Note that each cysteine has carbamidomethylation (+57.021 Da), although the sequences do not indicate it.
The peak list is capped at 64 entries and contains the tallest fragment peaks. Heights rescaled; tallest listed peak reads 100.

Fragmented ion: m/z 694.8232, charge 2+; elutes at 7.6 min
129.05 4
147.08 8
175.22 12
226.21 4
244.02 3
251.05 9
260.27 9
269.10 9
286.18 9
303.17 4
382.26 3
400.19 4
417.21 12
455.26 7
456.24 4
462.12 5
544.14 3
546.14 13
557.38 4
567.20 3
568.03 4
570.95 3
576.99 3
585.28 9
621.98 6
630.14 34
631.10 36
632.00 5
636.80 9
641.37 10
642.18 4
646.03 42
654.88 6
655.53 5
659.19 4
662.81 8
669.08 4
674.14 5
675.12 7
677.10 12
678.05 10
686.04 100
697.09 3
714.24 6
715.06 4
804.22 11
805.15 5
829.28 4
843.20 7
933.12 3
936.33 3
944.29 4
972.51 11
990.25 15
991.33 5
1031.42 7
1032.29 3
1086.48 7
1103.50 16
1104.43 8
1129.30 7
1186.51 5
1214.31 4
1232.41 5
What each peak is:
ion	m/z
y1	175.22
y2	303.17
y3	417.21
y4	546.14
y6	804.22
y8	990.25
y9	1103.50
y10++	630.14
b2	286.18
b5	585.28
b6	714.24
b7	843.20
b8	972.51
y3-NH3	400.19
b2-NH3	269.10
b3-NH3	382.26
b5-H2O	567.20
a5	557.38
a10	1186.51
prec-H2O++	686.04
y6 13C	805.15
y8 13C	991.33
y9 13C	1104.43
Top candidate: ERLGEEEENQR
Posterior probability: 99%
Other possibilities: nothing close
Modified residues: none
Elemental formula: C54H89N19O24
Calculated monoisotopic mass: 1387.6328 Da
Source protein: CWF19-like protein 2 (CWF19L2, Q2TBE0)
Residues: 648-658
Species: Homo sapiens
Measured neutral mass: 1387.632 Da
Order taken from the database: G4-E5

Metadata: The study covers Homo sapiens and Human coronavirus OC43. Native immunoprecipitation of endogenously tagged proteins from HEK293 cells, on-bead tryptic digestion; reverse-phase nanoLC (EasyNano 1200) coupled to Orbitrap Fusion Lumos. Sample details: strain: HEK293; material: cells. The protein sample was treated with trypsin for digestion. For these measurements the instrument was Orbitrap Fusion Lumos and fragmentation was done by HCD. Low-resolution MS/MS; allow 0.5 m/z on fragment masses.